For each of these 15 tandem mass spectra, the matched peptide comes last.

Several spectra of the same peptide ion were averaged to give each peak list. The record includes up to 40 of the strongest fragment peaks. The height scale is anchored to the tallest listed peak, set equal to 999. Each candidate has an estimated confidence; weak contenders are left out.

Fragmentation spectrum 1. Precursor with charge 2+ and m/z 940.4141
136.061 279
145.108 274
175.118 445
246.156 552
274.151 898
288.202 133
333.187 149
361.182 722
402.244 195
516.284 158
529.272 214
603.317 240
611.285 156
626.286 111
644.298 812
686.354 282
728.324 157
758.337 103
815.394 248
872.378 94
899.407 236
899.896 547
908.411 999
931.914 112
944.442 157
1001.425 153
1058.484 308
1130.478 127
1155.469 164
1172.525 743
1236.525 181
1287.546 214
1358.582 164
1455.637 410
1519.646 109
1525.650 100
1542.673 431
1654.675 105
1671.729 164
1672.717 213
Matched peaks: 145.108: whole tag; 175.118: y1; 246.156: a1; 274.151: b1; 288.202: y2; 333.187: a2; 361.182: b2; 402.244: y3; 516.284: y4; 529.272: b4; 603.317: y5; 626.286: b5-H2O; 644.298: b5; 686.354: y6-CH4SO; 758.337: b6; 815.394: y7-CH4SO; 872.378: b7; 908.411: p-CH4SO++; 944.442: y8-CH4SO; 1001.425: b8; 1058.484: y9-CH4SO; 1130.478: b9; 1172.525: y10-CH4SO; 1236.525: y10; 1287.546: y11-CH4SO; 1358.582: y12-CH4SO; 1455.637: y13-CH4SO; 1519.646: y13; 1542.673: y14-CH4SO
Assignment: [iTRAQ4plex]-ESPADNNEEM[Oxidation]SNNIR, probability 0.99
Backbone bonds with an ion: 13 of 14

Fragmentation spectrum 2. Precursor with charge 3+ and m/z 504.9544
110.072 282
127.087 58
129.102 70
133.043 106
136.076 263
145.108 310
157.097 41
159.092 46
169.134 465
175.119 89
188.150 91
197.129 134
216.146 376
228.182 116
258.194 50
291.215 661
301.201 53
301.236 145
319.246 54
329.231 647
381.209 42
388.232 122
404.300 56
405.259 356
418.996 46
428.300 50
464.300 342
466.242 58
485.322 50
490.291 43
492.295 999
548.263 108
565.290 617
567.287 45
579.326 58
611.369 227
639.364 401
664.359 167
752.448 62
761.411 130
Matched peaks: 133.043: imm. C(cam); 136.076: imm. Y; 145.108: whole tag; 169.134: int(PV-CO); 188.150: a1; 197.129: int(PV); 216.146: b1; 291.215: y1; 301.236: a2; 329.231: b2; 381.209: y5++; 388.232: y2-NH3; 405.259: y2; 464.300: a3; 492.295: b3; 548.263: y3-NH3; 565.290: y3; 611.369: a4; 639.364: b4; 664.359: y4; 752.448: b5; 761.411: y5
Assignment: [iTRAQ4plex]-AIYFLPVC[Carbamidomethyl]NK[iTRAQ4plex], probability 0.99
Backbone bonds with an ion: 9 of 9

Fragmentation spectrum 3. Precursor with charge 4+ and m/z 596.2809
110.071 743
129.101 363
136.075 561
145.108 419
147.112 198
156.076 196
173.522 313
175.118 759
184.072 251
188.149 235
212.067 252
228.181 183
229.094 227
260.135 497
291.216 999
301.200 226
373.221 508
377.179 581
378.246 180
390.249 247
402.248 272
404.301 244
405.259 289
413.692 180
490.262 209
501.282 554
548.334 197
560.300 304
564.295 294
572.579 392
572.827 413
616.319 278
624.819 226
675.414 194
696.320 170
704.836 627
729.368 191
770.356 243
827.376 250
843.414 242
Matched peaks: 145.108: whole tag; 175.118: y1; 229.094: int(NN); 260.135: b1; 373.221: b2; 377.179: y3; 402.248: int(EK[iTRAQ4plex]); 490.262: y4; 501.282: b3; 560.300: y8++; 624.819: y9++; 696.320: y10-NH3++; 704.836: y10++; 729.368: b5; 770.356: y11++; 827.376: y12++; 843.414: b6
Assignment: [iTRAQ4plex]-DIQNNNMC[Carbamidomethyl]EK[iTRAQ4plex]ENNISDR, probability 0.99
Backbone bonds with an ion: 11 of 16
Protein match: tRNA (guanine(37)-N(1))-methyltransferase (PFI0700c, C0H537)
Species: Plasmodium falciparum

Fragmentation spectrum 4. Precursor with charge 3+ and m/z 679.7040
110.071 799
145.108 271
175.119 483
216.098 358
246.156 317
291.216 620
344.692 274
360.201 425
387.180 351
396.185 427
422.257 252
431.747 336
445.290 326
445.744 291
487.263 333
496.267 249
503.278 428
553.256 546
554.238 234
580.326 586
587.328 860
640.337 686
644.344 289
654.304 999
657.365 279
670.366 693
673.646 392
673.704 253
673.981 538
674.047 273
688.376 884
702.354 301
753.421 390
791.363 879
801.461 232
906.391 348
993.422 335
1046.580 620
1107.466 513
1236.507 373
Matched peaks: 110.071: imm. H; 145.108: whole tag; 291.216: y1; 422.257: y2; 445.744: b6++; 487.263: b7-H2O++; 496.267: b7++; 503.278: b3; 580.326: y4; 640.337: b4; 644.344: b11++; 673.704: p-H2O+++; 674.047: p-H2O+++ iso1; 753.421: b5; 1046.580: y10
Assignment: [iTRAQ4plex]-C[Carbamidomethyl]VVHIHTPAGAAVSAMK[iTRAQ4plex], probability 0.99
Backbone bonds with an ion: 9 of 16

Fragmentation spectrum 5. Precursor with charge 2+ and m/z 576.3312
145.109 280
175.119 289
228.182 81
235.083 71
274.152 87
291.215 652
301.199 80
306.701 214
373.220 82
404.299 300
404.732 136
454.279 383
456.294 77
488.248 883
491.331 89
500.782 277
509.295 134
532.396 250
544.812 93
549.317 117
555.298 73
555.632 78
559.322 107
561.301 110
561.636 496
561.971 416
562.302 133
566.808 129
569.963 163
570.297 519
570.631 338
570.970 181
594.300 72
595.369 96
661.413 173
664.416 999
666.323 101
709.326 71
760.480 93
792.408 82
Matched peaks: 145.109: whole tag; 274.152: b1; 291.215: y1; 373.220: b2; 454.279: y2; 488.248: b3; 664.416: y4
Assignment: [iTRAQ4plex]-EVDPIYK[iTRAQ4plex], probability 0.99
Backbone bonds with an ion: 5 of 6

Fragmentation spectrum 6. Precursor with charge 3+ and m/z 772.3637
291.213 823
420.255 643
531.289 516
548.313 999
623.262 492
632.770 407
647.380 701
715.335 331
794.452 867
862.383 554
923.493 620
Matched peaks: 291.213: y1; 420.255: y2; 531.289: y3-NH3; 548.313: y3; 647.380: y4; 715.335: b5-H2O; 794.452: y5; 862.383: b6; 923.493: y6
Assignment: [iTRAQ4plex]-ETEQTEEGNTEEFVQEK[iTRAQ4plex], probability 0.90
Backbone bonds with an ion: 7 of 16

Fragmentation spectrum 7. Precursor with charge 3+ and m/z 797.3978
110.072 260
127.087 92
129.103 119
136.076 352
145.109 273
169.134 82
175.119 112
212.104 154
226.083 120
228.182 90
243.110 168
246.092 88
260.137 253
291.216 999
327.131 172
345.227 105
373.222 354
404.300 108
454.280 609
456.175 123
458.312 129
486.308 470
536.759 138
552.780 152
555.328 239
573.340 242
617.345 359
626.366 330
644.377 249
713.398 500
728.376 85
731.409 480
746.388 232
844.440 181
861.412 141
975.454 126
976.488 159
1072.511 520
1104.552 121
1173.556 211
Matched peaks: 136.076: imm. Y; 145.109: whole tag; 212.104: int(PN); 243.110: int(NQ); 246.092: int(MN); 260.137: b1; 291.216: y1; 327.131: int(YY); 345.227: a2; 373.222: b2; 454.280: y2; 456.175: int(EYY); 458.312: a3; 486.308: b3; 536.759: y7++; 555.328: b4-H2O; 573.340: b4; 617.345: y3; 626.366: b5-H2O; 644.377: b5; 713.398: b6-H2O; 728.376: y4-H2O; 731.409: b6; 746.388: y4; 844.440: b7-H2O; 861.412: y5; 975.454: y6; 976.488: b8; 1072.511: y7; 1104.552: b9; 1173.556: y8
Assignment: [iTRAQ4plex]-DILSASMNQITPNDEYYK[iTRAQ4plex], probability 0.99
Backbone bonds with an ion: 16 of 17

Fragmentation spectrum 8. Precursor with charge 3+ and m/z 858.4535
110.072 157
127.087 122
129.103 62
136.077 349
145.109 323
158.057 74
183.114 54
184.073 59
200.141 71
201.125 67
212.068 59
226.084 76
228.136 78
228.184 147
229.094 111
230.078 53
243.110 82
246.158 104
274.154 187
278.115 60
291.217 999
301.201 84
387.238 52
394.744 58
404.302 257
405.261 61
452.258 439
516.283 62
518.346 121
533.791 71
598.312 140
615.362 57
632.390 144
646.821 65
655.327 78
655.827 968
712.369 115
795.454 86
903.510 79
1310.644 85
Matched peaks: 136.077: imm. Y; 145.109: whole tag; 200.141: int(LN-CO); 228.136: int(LN); 229.094: int(NN); 243.110: int(NQ); 246.158: a1; 274.154: b1; 278.115: int(YN); 291.217: y1; 387.238: b2; 394.744: b4++; 404.302: y2; 452.258: b5++; 516.283: b3; 518.346: y3; 533.791: b6++; 598.312: b7++; 615.362: y4-NH3; 632.390: y4; 646.821: b8-H2O++; 655.827: b8++; 712.369: b9++; 795.454: y5; 903.510: b5; 1310.644: b8
Assignment: [iTRAQ4plex]-EIEK[iTRAQ4plex]DYEDLLNQYNNIK[iTRAQ4plex], probability 0.99
Backbone bonds with an ion: 14 of 16

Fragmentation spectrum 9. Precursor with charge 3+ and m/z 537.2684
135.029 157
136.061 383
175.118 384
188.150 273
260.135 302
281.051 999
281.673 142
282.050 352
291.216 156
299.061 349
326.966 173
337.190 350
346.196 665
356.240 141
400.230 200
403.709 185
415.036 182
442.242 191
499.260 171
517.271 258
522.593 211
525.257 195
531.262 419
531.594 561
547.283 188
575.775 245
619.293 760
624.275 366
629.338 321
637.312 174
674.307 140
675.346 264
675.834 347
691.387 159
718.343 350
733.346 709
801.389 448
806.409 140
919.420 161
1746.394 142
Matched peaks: 175.118: y1; 260.135: b1; 281.673: y3++; 337.190: y4-H2O++; 346.196: y4++; 403.709: y5++; 442.242: b3-H2O; 499.260: int(DEK[iTRAQ4plex]-H2O); 517.271: int(DEK[iTRAQ4plex]); 525.257: y7++; 531.262: p-H2O+++; 531.594: p-NH3+++; 575.775: y8++; 619.293: y9++; 675.346: b5; 675.834: y10++; 691.387: y4; 718.343: b10++; 806.409: y5; 919.420: b7
Assignment: [iTRAQ4plex]-DISTNEDEK[iTRAQ4plex]DR, probability 0.99
Backbone bonds with an ion: 9 of 10

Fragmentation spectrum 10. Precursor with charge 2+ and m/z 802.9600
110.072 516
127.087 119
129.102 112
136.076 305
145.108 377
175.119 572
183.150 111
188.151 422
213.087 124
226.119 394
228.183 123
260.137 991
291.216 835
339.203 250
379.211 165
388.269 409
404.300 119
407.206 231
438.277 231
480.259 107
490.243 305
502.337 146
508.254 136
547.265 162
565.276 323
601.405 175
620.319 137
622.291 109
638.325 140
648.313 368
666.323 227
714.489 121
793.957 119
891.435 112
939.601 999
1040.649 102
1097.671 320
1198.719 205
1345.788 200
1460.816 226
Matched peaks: 145.108: whole tag; 175.119: y1; 226.119: int(PQ); 260.137: b1; 339.203: int(PQI); 379.211: a2; 407.206: b2; 438.277: int(PQIV); 480.259: a3; 490.243: b3-H2O; 502.337: y4; 508.254: b3; 547.265: b4-H2O; 565.276: b4; 601.405: y5; 638.325: a5; 648.313: b5-H2O; 666.323: b5; 714.489: y6; 793.957: p-H2O++; 891.435: b7; 939.601: y8; 1040.649: y9; 1097.671: y10; 1198.719: y11; 1345.788: y12
Assignment: [iTRAQ4plex]-DFTGTPQIVTLLR, probability 0.99
Backbone bonds with an ion: 9 of 12

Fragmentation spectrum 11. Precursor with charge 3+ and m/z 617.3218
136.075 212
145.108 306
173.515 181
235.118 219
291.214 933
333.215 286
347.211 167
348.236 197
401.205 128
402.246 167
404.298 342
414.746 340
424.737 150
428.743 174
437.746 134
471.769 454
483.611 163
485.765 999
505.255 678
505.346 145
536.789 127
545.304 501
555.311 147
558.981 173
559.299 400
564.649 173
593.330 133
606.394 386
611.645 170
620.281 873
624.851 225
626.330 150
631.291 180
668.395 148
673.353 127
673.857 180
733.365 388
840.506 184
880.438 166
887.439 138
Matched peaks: 136.075: imm. Y; 145.108: whole tag; 347.211: b3++; 428.743: b4++; 485.765: b5++; 505.255: y4; 559.299: b6++; 611.645: p-NH3+++; 620.281: y5; 673.353: b8++; 673.857: b8++ iso1; 733.365: y6; 880.438: y7
Assignment: [iTRAQ4plex]-EK[iTRAQ4plex]FYNFLDAC[Carbamidomethyl]VR, probability 0.99
Backbone bonds with an ion: 6 of 11

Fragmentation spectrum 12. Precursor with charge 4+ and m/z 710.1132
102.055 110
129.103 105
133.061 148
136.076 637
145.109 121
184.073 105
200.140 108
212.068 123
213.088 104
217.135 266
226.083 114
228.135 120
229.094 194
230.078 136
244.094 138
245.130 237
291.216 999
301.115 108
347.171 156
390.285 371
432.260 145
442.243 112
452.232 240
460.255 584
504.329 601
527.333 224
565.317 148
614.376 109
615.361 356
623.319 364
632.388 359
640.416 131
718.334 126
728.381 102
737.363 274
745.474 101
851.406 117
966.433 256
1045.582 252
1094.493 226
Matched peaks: 102.055: imm. E; 136.076: imm. Y; 145.109: whole tag; 200.140: int(LN-CO); 217.135: int(PF-CO); 228.135: int(LN); 229.094: int(NN); 230.078: int(ND); 244.094: int(DQ); 245.130: int(PF); 291.216: y1; 301.115: int(GEN); 347.171: b2; 390.285: y2; 432.260: a3; 442.243: b3-H2O; 460.255: b3; 504.329: y3; 614.376: y4-H2O; 615.361: y4-NH3; 623.319: b4; 632.388: y4; 737.363: b5; 745.474: y5; 851.406: b6; 966.433: b7; 1045.582: y8; 1094.493: b8
Assignment: [iTRAQ4plex]-DSIYNNDQLNNPFIGENIQNVK[iTRAQ4plex], probability 0.99
Backbone bonds with an ion: 13 of 21

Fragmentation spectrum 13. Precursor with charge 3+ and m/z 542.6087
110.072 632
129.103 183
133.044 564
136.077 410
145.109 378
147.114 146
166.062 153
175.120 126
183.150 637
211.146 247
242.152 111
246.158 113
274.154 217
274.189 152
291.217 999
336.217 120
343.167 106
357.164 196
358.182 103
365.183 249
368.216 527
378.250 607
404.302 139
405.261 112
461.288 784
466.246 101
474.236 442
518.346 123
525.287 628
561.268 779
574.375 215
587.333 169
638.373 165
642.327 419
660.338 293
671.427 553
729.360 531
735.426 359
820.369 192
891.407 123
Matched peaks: 133.044: imm. C(cam); 145.109: whole tag; 183.150: int(PI-CO); 211.146: int(PI); 246.158: a1; 274.154: b1; 274.189: y1-NH3; 291.217: y1; 336.217: y5-CH4SO++; 358.182: int(PIM[Oxidation]); 368.216: y5++; 378.250: y2; 461.288: y3-CH4SO; 474.236: b3; 525.287: y3; 561.268: b4; 574.375: y4-CH4SO; 638.373: y4; 642.327: b5-H2O; 660.338: b5; 671.427: y5-CH4SO; 735.426: y5; 820.369: b6; 891.407: b7
Assignment: [iTRAQ4plex]-EAESVC[Carbamidomethyl]APIM[Oxidation]SK[iTRAQ4plex], probability 0.99
Backbone bonds with an ion: 10 of 11

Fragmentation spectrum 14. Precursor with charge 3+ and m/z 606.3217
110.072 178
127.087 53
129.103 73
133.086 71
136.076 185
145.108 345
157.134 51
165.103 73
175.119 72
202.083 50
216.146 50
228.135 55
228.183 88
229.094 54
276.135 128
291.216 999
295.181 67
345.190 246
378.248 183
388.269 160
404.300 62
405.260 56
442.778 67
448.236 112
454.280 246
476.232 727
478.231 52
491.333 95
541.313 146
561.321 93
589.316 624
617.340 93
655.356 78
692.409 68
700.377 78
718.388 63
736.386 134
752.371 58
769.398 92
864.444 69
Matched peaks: 136.076: imm. Y; 145.108: whole tag; 202.083: int(NS); 216.146: b1; 228.135: int(LN); 229.094: int(NN); 276.135: int(FQ); 291.216: y1; 345.190: b2; 448.236: a3; 454.280: y2; 476.232: b3; 541.313: y3; 561.321: a4; 589.316: b4; 655.356: y4; 736.386: b5; 752.371: y5-NH3; 769.398: y5; 864.444: b6
Assignment: [iTRAQ4plex]-AEMIFQALNNSYK[iTRAQ4plex], probability 0.99
Backbone bonds with an ion: 11 of 12

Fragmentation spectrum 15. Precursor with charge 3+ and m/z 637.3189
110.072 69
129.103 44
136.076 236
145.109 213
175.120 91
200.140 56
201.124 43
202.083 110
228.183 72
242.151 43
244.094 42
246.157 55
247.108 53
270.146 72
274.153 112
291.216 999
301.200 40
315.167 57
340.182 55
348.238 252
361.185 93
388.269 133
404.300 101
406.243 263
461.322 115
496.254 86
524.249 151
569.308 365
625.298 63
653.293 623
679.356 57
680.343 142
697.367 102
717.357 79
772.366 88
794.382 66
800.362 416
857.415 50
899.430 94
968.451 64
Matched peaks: 136.076: imm. Y; 145.109: whole tag; 202.083: int(SN); 242.151: int(LQ); 246.157: a1; 274.153: b1; 291.216: y1; 315.167: int(SNL); 340.182: y4-H2O++; 361.185: b2; 406.243: y2; 496.254: a3; 524.249: b3; 569.308: y3; 625.298: a4; 653.293: b4; 679.356: y4-H2O; 680.343: y4-NH3; 697.367: y4; 772.366: a5; 800.362: b5; 899.430: b6; 968.451: b7-H2O
Assignment: [iTRAQ4plex]-ESYEFVSNLQYDK[iTRAQ4plex], probability 0.99
Backbone bonds with an ion: 10 of 12

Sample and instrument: The sample material stems from Plasmodium falciparum. The fragmentation method was HCD.